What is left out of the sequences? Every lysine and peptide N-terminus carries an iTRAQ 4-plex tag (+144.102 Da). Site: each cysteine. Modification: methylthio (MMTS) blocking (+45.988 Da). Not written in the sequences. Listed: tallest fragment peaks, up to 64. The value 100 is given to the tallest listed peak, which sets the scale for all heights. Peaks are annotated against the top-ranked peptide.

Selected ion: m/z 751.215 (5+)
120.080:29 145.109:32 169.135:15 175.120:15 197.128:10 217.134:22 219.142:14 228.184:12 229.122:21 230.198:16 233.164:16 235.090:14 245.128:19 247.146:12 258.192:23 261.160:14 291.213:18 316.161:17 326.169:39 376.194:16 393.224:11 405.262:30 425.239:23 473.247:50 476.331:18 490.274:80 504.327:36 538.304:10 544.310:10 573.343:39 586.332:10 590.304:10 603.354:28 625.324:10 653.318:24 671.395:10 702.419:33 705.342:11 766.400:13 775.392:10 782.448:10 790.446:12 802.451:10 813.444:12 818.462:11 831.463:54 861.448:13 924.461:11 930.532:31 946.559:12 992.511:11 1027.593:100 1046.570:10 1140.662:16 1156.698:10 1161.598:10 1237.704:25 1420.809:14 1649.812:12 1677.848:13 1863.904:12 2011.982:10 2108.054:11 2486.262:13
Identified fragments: 175.12 is y1; 393.22 is y3; 490.27 is y4; 603.35 is y5; 702.42 is y6; 831.46 is y7; 930.53 is y8; 1027.59 is y9; 1140.66 is y10; 1237.70 is y11; 258.19 is b1; 405.26 is b2; 504.33 is b3; 653.32 is b4; 766.40 is b5; 376.19 is y3-NH3; 473.25 is y4-NH3; 586.33 is y5-NH3; 813.44 is y7-H2O; 705.34 is b10-NH3²⁺; 230.20 is a1; 476.33 is a3; 625.32 is a4; 197.13 is PV internal; 217.13 is ML-CO internal; 245.13 is ML internal; 316.16 is PFA internal; 326.17 is PVE internal; 425.24 is PVEV internal; 671.40 is PMLGK internal; 818.46 is PMLGKF internal; 120.08 is immonium F; 145.11 is intact tag
Best hit: LFVCIADDSKDRPMLGKFPLPVEVIPFAR
Confidence: firm, 99%
Other contenders: -
PTMs: only the fixed ones | Calculated monoisotopic mass: 3751.0393 Da | Backbone bonds with an ion: 15 of 28 | Measured neutral mass: 3751.039 Da

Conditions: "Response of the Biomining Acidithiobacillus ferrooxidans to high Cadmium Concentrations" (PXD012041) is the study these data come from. The sample originates from Acidithiobacillus ferrooxidans ATCC 53993. Sample conditions: strain: ATCC 53993; material: cells; itraq mix: control (114), adapted to 100 mM CdSO4 (115), 60 min shock in 75 mM CdSO4 (116). Digest: trypsin. Spectra were acquired on TripleTOF 5600.